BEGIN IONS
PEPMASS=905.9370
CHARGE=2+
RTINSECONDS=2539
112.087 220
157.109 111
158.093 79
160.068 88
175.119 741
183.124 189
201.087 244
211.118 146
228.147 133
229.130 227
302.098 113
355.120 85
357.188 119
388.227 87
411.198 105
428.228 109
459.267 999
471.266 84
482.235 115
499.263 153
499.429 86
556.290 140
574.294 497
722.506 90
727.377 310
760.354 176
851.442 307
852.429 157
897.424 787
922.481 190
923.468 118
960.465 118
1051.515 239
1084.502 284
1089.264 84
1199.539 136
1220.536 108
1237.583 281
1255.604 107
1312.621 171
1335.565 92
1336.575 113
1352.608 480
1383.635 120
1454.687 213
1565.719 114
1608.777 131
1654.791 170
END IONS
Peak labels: none
Candidate: no reliable match
Observed mass: 1809.859 Da

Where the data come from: Sample species: Haloferax volcanii. Cleavage enzyme: trypsin. Recorded with HCD fragmentation (instrument: LTQ Orbitrap Velos).